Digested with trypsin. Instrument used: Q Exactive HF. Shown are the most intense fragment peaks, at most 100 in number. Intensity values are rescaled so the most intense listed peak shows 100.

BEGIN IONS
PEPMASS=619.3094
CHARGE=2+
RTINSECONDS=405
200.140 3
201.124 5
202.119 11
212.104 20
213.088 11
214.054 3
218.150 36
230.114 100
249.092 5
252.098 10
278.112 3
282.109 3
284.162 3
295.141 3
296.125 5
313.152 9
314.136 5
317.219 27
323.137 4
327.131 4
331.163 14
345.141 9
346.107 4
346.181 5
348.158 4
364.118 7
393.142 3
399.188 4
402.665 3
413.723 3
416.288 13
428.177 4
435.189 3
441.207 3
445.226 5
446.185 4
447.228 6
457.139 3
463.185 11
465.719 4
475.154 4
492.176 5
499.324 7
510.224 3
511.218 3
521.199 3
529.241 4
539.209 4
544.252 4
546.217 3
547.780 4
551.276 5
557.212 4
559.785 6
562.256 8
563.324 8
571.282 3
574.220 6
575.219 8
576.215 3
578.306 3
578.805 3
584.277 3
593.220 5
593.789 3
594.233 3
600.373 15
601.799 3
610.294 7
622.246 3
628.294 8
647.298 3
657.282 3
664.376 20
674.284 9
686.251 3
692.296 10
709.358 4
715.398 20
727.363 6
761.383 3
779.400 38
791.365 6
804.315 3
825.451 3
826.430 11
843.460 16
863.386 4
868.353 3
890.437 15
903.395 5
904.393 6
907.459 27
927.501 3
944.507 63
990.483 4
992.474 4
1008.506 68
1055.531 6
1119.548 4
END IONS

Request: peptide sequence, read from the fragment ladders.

The precursor ion at m/z 619.3094 carries charge 2+, so its neutral mass is 1236.604 Da.

y series from the C-terminal end, starting value H2O + H+ (19.018):
y2 218.150: +199.132 = possibly A + K (order not shown)
y3 317.219: +99.069 = V
y4 416.288: +99.069 = V
y5 563.324: +147.036 = M(+15.99)
y6 664.376: +101.052 = T
y7 779.400: +115.024 = D
y8 907.459: +128.059 = Q
y9 1008.506: +101.047 = T
Whole peptide (MH+) minus the last y ion: 229.11 = possibly Q + T (order not shown)

In the b series, reading runs from the N-terminus and begins at a proton (1.007):
b2 230.114: +229.107 = possibly Q + T (order not shown)
b3 331.163: +101.049 = T

Reading, N- to C-terminus: [229.107]TQDTM(+15.99)VV[199.132] (unresolved stretches are given as masses).

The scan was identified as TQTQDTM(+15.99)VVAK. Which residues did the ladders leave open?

Gap 229.107 -> TQ (229.106)
Gap 199.132 -> AK (199.132)
Whole peptide: calculated 1236.602 Da, measured 1236.604.

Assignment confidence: 0.99
Labelled peaks: y2-H2O = 200.14, y2-NH3 = 201.12, a2 = 202.12, b2-H2O = 212.10, b2-NH3 = 213.09, y2 = 218.15, b2 = 230.11, int. TM(+15.99) = 249.09, b3-H2O = 313.15, b3-NH3 = 314.14, y3 = 317.22, int. TQD-H2O = 327.13, b3 = 331.16, int. TQD = 345.14, int. DTM(+15.99)-H2O = 346.11, int. M(+15.99)VV = 346.18, int. TM(+15.99)V = 348.16, int. DTM(+15.99) = 364.12, y4 = 416.29, b4-H2O = 441.21, y8-H2O++ = 445.23, int. TM(+15.99)VV = 447.23, int. DTM(+15.99)V = 463.19, int. QDTM(+15.99) = 492.18, y5-CH4SO = 499.32, y10-H2O++ = 559.79, y5 = 563.32, y6-CH4SO = 600.37, b6-H2O = 657.28, y6 = 664.38, y7-CH4SO = 715.40, y7-H2O = 761.38, y7 = 779.40, b7-H2O = 804.32, y8-CH4SO = 843.46, y8-NH3 = 890.44, b8-H2O = 903.40, b8-H2O iso1 = 904.39, y8 = 907.46, y9-CH4SO = 944.51, y9 = 1008.51, y10-NH3 = 1119.55